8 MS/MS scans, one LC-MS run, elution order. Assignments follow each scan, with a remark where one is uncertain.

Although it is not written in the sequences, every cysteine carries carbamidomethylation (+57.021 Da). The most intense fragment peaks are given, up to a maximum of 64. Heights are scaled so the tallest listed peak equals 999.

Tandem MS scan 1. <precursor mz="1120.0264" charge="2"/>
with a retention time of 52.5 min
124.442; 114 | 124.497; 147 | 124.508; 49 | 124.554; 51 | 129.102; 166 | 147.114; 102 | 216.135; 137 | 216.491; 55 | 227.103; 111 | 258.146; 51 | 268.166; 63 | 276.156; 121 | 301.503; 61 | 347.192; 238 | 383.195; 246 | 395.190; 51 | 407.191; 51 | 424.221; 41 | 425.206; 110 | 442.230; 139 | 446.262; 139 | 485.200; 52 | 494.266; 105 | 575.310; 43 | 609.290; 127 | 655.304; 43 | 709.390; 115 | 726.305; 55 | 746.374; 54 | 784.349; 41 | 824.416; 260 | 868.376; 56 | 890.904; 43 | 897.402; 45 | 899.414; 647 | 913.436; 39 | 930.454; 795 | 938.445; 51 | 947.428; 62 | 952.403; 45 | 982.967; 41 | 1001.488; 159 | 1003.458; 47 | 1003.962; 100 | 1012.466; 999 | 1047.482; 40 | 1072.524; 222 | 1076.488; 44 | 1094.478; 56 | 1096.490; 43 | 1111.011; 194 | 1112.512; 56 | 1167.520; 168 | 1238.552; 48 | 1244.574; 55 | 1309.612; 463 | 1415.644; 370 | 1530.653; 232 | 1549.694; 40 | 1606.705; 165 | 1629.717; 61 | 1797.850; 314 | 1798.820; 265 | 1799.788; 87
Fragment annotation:
147.114  y1
276.156  y2
347.192  y3
446.262  y4
575.310  y5
746.374  y7
930.454  y9
1001.488  y10
1072.524  y11
1244.574  y13
1415.644  y16
1530.653  y17
1629.717  y18
1797.850  y20
899.414  y20^2+
1012.466  y22^2+
216.135  b2
442.230  b4
709.390  b7
824.416  b8
938.445  b10
1167.520  b13
1238.552  b14
1309.612  b15
655.304  b15^2+
897.402  b20^2+
129.102  y1-H2O
258.146  y2-H2O
913.436  y9-NH3
890.904  y20-NH3^2+
1003.458  y22-H2O^2+
1003.962  y22-NH3^2+
424.221  b4-H2O
425.206  b4-NH3
1111.011  precursor-H2O^2+
227.103  int. PE
268.166  int. PAV
383.195  int. PAVN[Deamidated]
395.190  int. PEPA
485.200  int. PSGNE
609.290  int. PEPAVN[Deamidated]
Proposed peptides:
  SKPEPAVN[Deamidated]GGGGDAAPSGNEVAEK (very high)
Chemical formula: C92H147N27O38

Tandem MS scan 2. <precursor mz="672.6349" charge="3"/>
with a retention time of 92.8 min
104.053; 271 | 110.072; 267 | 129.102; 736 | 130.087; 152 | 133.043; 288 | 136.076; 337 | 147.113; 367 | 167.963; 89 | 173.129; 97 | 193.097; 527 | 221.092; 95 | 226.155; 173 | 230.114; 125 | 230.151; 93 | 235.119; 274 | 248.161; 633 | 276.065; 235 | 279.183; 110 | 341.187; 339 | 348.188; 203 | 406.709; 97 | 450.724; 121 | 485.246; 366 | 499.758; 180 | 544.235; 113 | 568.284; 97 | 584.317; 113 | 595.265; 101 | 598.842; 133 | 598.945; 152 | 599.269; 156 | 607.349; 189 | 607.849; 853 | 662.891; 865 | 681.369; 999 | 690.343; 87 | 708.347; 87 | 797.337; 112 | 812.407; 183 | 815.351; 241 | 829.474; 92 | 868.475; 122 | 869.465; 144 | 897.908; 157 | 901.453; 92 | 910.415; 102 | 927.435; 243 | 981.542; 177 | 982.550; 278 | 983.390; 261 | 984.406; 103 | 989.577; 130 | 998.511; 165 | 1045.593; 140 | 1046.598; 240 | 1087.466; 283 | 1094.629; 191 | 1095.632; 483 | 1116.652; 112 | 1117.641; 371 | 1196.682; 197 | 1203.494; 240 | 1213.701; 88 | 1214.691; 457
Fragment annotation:
147.113  y1
348.188  y3
485.246  y4
584.317  y5
681.369  y6
341.187  y6^2+
812.407  y7
406.709  y7^2+
927.435  y8
1087.466  y9
544.235  y9^2+
897.908  y15^2+
598.945  y15^3+
221.092  b2
568.284  b5
815.351  b7
1203.494  b10
129.102  y1-H2O
130.087  y1-NH3
797.337  b7-H2O
193.097  a2
595.265  int. PHLCS
708.347  int. PHLCSI
104.053  M immonium
110.072  H immonium
133.043  C(cam) immonium
136.076  Y immonium
Proposed peptides:
  GYPHLCSICDMPVHSNK with an M+1 precursor (very high)
Chemical formula: C85H131N25O26S3

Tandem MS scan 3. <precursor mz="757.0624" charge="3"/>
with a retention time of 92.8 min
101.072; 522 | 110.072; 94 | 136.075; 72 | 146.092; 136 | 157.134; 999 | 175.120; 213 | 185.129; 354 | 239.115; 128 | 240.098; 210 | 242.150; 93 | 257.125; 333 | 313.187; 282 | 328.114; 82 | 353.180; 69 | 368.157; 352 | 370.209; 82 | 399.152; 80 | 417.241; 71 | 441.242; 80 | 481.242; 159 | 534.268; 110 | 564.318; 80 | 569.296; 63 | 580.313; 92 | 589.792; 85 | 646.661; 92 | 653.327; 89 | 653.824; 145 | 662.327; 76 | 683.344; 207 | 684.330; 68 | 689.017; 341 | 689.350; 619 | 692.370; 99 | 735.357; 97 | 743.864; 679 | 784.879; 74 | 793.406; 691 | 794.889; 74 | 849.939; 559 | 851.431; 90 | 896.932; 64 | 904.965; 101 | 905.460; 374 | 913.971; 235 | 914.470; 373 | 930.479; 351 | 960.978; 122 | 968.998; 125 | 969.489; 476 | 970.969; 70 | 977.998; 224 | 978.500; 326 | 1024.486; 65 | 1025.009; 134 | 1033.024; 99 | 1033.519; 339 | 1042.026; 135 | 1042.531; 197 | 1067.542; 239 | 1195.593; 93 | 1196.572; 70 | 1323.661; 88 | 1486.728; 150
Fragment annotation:
175.120  y1
417.241  y3
564.318  y4
692.370  y5
793.406  y6
930.479  y7
1067.542  y8
534.268  y8^2+
1195.593  y9
1323.661  y10
662.327  y10^2+
1486.728  y11
743.864  y11^2+
849.939  y13^2+
913.971  y14^2+
977.998  y15^2+
1042.026  y16^2+
185.129  b2
313.187  b3
441.242  b4
569.296  b5
589.792  y9-NH3^2+
653.327  y10-H2O^2+
653.824  y10-NH3^2+
735.357  y11-NH3^2+
784.879  y12-NH3^2+
904.965  y14-H2O^2+
905.460  y14-NH3^2+
968.998  y15-H2O^2+
969.489  y15-NH3^2+
1033.024  y16-H2O^2+
1033.519  y16-NH3^2+
157.134  a2
239.115  int. HT
242.150  int. IQ
257.125  int. QQ
370.209  int. IQQ
101.072  Q immonium
110.072  H immonium
136.075  Y immonium
914.470  y14^2+ 13C
978.500  y15^2+ 13C
1042.531  y16^2+ 13C
Proposed peptides:
  AIQQQLVYQQHHTQFLER with an M+2 precursor (very high)
Chemical formula: C101H155N31O29

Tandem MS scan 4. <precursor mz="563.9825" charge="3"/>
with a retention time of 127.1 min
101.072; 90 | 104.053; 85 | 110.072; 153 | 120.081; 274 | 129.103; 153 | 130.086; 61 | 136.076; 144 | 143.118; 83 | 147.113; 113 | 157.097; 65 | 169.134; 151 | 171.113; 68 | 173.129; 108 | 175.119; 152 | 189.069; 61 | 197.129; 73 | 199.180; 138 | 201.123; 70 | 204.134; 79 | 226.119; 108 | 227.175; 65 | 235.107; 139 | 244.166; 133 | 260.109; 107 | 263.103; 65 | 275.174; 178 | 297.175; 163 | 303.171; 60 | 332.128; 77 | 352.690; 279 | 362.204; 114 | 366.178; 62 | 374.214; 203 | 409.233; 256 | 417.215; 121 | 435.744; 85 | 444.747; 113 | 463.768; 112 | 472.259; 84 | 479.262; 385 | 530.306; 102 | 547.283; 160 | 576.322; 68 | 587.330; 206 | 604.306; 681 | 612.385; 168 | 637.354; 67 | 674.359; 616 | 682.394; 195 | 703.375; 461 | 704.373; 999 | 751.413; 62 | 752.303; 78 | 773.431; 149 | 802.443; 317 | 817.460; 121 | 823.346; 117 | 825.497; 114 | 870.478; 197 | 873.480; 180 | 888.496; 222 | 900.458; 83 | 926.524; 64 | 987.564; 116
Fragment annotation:
147.113  y1
204.134  y2
275.174  y3
362.204  y4
547.283  y6
604.306  y7
703.375  y8
802.443  y9
873.480  y10
366.178  b3
479.262  b4
704.373  b6
352.690  b6^2+
817.460  b7
409.233  b7^2+
888.496  b8
444.747  b8^2+
987.564  b9
129.103  y1-H2O
130.086  y1-NH3
870.478  b8-H2O
435.744  b8-H2O^2+
143.118  int. AV-CO
157.097  int. VG
171.113  int. AV
226.119  int. PQ
101.072  Q immonium
110.072  H immonium
Proposed peptides:
  HLDLPQIAVVGGQSAGK (very high)
Chemical formula: C74H124N22O23

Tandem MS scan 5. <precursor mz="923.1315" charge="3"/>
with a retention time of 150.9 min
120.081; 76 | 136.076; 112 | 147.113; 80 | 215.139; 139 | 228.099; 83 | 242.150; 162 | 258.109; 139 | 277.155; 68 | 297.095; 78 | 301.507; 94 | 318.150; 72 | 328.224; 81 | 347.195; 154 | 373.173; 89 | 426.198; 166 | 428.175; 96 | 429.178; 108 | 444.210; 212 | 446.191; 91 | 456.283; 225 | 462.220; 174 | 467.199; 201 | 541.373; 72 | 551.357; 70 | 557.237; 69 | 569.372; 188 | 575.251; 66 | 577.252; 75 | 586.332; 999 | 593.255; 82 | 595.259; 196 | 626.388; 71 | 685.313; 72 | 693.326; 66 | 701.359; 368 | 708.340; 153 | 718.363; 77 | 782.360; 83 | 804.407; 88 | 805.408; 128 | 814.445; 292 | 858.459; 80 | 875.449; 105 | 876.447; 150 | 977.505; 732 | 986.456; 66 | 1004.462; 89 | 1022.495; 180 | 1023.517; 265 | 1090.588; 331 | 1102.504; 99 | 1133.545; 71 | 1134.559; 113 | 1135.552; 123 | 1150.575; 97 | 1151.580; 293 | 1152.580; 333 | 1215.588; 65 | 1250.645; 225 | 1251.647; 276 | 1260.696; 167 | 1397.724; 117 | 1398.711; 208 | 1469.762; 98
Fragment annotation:
586.332  y5
701.359  y6
814.445  y7
977.505  y8
1090.588  y9
1260.696  y11
462.220  b5
373.173  b4-H2O
444.210  b5-H2O
1004.462  b11-H2O
242.150  int. AGL
136.076  Y immonium
Proposed peptides:
  TTSTAPSSTSTPAASSAGLIYIDPSNLR with an M+1 precursor (high)
Chemical formula: C117H192N32O45

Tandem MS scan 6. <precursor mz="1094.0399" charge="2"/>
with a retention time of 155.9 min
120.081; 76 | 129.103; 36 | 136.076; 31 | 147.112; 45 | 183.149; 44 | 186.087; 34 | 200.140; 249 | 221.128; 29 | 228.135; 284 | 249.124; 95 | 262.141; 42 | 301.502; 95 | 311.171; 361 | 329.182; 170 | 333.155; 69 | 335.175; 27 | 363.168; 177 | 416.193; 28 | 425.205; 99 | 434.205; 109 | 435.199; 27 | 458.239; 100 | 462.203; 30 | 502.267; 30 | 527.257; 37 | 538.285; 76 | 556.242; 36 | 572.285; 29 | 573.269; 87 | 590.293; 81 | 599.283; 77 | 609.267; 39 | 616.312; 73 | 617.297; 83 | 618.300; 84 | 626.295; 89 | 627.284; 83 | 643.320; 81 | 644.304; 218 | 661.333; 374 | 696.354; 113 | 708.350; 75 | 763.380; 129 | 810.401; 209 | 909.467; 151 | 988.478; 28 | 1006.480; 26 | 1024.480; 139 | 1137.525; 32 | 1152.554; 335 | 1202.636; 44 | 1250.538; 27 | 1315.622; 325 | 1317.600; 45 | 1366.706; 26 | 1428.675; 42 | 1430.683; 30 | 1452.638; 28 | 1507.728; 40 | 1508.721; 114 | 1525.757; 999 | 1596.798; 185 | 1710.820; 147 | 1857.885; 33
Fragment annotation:
147.112  y1
262.141  y2
425.205  y3
538.285  y4
696.354  y6
810.401  y7
909.467  y8
1024.480  y9
1152.554  y11
1315.622  y12
1428.675  y13
1525.757  y14
763.380  y14^2+
1596.798  y15
1710.820  y16
1857.885  y17
228.135  b2
329.182  b3
590.293  b5
661.333  b6
129.103  y1-H2O
1006.480  y9-H2O
1507.728  y14-H2O
1508.721  y14-NH3
311.171  b3-H2O
458.239  b4-H2O
572.285  b5-H2O
573.269  b5-NH3
643.320  b6-H2O
644.304  b6-NH3
200.140  a2
186.087  int. NA
221.128  int. TF-CO
249.124  int. TF
333.155  int. FNA
363.168  int. TFN
434.205  int. TFNA
502.267  int. PIYGA
617.297  int. PIYGAD
120.081  F immonium
136.076  Y immonium
618.300  int. PIYGAD 13C
Proposed peptides:
  NLTFNAPIYGADVNGTLYDK with an M+1 precursor (very high)
Chemical formula: C99H148N24O32

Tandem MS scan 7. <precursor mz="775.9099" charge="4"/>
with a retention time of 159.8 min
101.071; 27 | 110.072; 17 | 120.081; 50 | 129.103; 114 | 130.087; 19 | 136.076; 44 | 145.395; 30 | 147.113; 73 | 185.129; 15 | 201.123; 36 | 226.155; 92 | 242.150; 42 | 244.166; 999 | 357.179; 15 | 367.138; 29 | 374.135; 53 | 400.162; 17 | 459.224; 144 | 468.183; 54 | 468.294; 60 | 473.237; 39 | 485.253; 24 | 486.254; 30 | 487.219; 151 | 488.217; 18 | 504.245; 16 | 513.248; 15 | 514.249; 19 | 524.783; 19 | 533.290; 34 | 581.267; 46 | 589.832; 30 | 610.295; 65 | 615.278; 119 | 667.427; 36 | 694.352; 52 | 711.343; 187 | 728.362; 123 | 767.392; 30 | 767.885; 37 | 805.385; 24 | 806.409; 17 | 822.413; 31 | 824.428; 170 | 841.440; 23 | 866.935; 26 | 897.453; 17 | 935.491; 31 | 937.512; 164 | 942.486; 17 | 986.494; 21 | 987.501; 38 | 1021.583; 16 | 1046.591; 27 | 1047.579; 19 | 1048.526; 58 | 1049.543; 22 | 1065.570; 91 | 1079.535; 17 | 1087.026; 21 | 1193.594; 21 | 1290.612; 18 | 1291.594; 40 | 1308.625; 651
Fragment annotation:
468.294  y4
667.427  y6
866.935  y15^2+
185.129  b2
1087.026  b19^2+
110.072  H immonium
120.081  F immonium
136.076  Y immonium
Proposed peptides:
  IAILHENFTTVKPDDAYEDFIAKPPVR with an M+1 precursor (low)

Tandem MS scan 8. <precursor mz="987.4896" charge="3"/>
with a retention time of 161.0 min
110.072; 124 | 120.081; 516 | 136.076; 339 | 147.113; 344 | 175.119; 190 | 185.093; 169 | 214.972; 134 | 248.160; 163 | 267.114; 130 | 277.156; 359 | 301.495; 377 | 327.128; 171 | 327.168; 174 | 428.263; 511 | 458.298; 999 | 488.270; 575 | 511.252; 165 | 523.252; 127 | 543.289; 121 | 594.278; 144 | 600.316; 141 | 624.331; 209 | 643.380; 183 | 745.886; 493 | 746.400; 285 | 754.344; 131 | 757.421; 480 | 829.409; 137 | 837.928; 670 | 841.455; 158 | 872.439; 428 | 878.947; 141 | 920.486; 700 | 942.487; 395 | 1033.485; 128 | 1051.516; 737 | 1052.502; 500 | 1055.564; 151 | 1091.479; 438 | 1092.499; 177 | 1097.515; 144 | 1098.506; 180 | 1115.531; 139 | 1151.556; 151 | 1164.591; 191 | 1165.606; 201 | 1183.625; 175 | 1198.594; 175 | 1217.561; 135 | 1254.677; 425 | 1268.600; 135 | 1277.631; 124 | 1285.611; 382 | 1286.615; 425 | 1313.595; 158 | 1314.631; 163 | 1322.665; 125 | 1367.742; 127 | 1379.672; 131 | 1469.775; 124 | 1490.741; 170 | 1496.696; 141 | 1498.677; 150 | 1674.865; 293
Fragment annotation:
147.113  y1
248.160  y2
458.298  y4
643.380  y6
757.421  y7
920.486  y8
1051.516  y9
1164.591  y10
745.886  y13^2+
1674.865  y15
837.928  y15^2+
1322.665  y25^2+
600.316  b6
1286.615  b13
829.409  y15-NH3^2+
878.947  y16-NH3^2+
754.344  b8-H2O
1268.600  b13-H2O
185.093  int. PS
327.168  int. PTQ
511.252  int. PSPTQ
624.331  int. PSPTQI
136.076  Y immonium
Proposed peptides:
  MGQLGLGN[Deamidated]QTDAVPSPTQIMYNGQPITK (low)
  MGQLGLGNQTDAVPSPTQIMYNGQPITK with an M+1 precursor (very low)
  MGQLGLGNQ[Deamidated]TDAVPSPTQIMYNGQPITK (very low)
The 1 Da shift has two readings: isotope or deamidation.

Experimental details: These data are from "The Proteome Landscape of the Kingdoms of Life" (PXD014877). The sample: organism: Gallus gallus; fraction: high-pH fraction 7. Peptides were produced with trypsin as the protease. Spectra were recorded on Q Exactive using HCD fragmentation.